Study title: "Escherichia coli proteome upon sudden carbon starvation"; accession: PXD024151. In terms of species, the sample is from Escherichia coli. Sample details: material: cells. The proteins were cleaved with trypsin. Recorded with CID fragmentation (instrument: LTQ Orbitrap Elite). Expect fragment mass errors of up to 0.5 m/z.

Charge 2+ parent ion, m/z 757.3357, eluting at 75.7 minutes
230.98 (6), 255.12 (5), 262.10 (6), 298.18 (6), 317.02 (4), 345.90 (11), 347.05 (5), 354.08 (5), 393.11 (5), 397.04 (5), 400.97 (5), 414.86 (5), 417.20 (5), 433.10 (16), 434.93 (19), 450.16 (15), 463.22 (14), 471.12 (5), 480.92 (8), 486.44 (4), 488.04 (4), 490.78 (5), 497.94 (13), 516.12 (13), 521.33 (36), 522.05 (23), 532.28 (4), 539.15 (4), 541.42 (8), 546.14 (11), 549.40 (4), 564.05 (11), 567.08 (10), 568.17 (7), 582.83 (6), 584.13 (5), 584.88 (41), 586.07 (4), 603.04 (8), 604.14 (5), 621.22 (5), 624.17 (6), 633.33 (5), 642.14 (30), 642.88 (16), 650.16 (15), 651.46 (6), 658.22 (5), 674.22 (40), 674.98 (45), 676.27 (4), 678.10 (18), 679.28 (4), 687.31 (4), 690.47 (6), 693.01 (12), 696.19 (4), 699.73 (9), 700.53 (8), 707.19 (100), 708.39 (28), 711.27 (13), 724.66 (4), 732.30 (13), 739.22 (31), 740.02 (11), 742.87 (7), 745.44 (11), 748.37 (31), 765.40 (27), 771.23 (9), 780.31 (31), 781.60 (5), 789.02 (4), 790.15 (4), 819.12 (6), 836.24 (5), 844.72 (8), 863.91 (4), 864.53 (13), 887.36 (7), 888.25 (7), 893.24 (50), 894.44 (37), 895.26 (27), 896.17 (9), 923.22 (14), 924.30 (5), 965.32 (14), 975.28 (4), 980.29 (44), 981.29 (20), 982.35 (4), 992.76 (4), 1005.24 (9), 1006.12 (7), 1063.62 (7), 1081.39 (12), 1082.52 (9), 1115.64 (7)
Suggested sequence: DDDSTSWGEAFKR (0.99)
Modifications: none
Theoretical neutral mass: 1512.6481 Da
Explained intensity: 41%
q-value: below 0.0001
Source protein: Glucans biosynthesis glucosyltransferase H (mdoH, P62518)
Protein positions: 646-658
Species: Escherichia coli
Fragment matches: 230.98: b(2), 345.90: b(3), 414.86: b(4)-H2O, 433.10: b(4) or y(3)-NH3, 450.16: y(3), 516.12: b(5)-H2O, 521.33: y(4), 541.42: y(9)++, 584.88: y(10)++, 603.04: b(6)-H2O, 621.22: b(6), 642.14: y(11)++, 650.16: y(5), 699.73: y(12)++, 707.19: y(6), 708.39: y(6) M+1, 748.37: precursor-H2O++, 789.02: b(7)-H2O, 893.24: y(7), 975.28: b(9)-H2O, 980.29: y(8), 981.29: y(8) M+1, 1081.39: y(9), 1082.52: y(9) M+1